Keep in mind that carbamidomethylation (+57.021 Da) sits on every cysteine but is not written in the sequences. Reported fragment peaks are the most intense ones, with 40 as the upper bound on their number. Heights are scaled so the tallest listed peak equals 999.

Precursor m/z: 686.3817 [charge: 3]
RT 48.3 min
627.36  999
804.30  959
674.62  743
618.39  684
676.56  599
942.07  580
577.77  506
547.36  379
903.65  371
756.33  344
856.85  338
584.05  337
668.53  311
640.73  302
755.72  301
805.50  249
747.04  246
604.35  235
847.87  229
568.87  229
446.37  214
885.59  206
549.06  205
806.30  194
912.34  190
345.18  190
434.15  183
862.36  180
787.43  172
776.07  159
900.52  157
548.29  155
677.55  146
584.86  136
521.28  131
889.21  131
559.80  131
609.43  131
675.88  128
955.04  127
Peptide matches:
  EKGKNELLELVQETTGLR (confidence 0.99)
Modified residues: none | Formula: C88H153N25O31 | Precursor mass error: +3.3 ppm | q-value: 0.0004 | Source protein: UTP--glucose-1-phosphate uridylyltransferase (C8U37_106133, A0A2T5IMF1) | Order not shown by the fragments: E1-K2, G3-E9, G16-L17
Fragment annotation:
345.18	y3
446.37	y4
547.36	y5
676.56	y6
804.30	y7
903.65	y8
900.52	y16++
521.28	b9++
577.77	b10++
627.36	b11++
756.33	b13++
856.85	b15++
942.07	b17++
787.43	y7-NH3
568.87	b10-H2O++
747.04	b13-H2O++
885.59	b16++ or y8-H2O
548.29	y5 isotope
677.55	y6 isotope
805.50	y7 isotope

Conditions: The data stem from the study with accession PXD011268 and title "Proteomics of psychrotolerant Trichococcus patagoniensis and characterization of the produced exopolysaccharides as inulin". The origin of the sample is Trichococcus patagoniensis. Recorded for this sample: strain: DSM 18806T; material: cells; treatment: growth at 30 °C; extract: French press lysate, in-gel tryptic digest; fraction: gel slice c. Cleaved with trypsin. Instrument used: LTQ Orbitrap. Fragmentation used: CID. Fragment tolerance: 0.5 m/z.